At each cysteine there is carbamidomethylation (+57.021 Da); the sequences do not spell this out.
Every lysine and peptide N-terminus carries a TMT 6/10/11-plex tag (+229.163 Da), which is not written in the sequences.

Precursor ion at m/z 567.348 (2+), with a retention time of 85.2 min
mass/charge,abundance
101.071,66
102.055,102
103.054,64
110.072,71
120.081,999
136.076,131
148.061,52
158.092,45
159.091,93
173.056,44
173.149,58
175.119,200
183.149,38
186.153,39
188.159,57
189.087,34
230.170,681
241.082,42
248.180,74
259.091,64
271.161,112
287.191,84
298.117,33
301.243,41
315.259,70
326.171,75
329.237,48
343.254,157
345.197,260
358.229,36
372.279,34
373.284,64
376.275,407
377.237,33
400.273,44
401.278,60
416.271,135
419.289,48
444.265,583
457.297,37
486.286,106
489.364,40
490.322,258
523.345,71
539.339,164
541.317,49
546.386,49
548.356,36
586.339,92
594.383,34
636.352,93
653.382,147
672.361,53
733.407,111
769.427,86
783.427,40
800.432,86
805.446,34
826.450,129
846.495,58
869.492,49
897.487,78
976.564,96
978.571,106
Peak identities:
ion	m/z
y1	175.12
y4	548.36
b1	329.24
b2	457.30
b3	586.34
b4	733.41
b5	846.50
y1-NH3	158.09
a1	301.24
imm(Q)	101.07
imm(E)	102.06
imm(F)	120.08
tag ion	230.17
Assignment: VQEFLLR
Certainty: moderate
Alternative assignments: none
Measured neutral mass: 1132.681 Da

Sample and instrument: Sample origin: Equus caballus. Recorded for this sample: material: saliva; mixed conditions: acute abdominal disease and healthy horses with pooled internal standard. The peptides result from digestion with trypsin. For these measurements the instrument was Q Exactive Plus.